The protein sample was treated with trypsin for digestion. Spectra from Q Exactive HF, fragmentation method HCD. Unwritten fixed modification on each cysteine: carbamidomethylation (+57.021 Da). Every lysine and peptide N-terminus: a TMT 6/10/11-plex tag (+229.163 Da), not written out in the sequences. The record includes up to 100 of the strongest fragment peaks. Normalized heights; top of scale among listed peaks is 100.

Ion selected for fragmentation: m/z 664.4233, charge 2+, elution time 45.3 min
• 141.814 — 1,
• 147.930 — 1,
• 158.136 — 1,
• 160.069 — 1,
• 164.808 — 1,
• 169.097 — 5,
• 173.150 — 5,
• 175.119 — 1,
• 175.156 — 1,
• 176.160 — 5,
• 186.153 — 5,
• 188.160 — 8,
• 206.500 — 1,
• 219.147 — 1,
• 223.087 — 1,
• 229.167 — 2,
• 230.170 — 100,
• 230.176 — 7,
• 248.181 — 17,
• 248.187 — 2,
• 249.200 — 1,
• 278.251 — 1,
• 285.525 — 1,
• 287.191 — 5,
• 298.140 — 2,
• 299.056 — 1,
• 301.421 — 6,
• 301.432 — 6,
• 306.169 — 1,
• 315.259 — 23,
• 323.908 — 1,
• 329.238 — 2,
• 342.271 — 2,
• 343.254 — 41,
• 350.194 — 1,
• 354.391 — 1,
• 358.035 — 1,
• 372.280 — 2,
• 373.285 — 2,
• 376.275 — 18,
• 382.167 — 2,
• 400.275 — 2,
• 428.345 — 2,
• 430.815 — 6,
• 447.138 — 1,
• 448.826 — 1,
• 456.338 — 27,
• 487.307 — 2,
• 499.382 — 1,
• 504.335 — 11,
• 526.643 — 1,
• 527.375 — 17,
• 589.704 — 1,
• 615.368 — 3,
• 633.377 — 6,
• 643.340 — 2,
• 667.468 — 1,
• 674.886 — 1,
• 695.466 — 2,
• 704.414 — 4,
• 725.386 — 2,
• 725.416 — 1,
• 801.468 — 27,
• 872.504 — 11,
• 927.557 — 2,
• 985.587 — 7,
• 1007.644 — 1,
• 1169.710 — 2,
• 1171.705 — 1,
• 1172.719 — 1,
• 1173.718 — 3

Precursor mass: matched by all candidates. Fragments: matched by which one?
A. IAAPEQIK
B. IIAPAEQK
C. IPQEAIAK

B.

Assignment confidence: confident, 99%
Annotation: int AP = 169.097 | intact tag = 230.170 | int PAE = 298.140 | a1 = 315.259 | b1 = 343.254 | y1 = 376.275 | a2 = 428.345 | b2 = 456.338 | y2-NH3 = 487.307 | a3 = 499.382 | y2 = 504.335 | b3 = 527.375 | y3-H2O = 615.368 | y3 = 633.377 | a5 = 667.468 | b5 = 695.466 | y4 = 704.414 | y5 = 801.468 | y6 = 872.504 | y7 = 985.587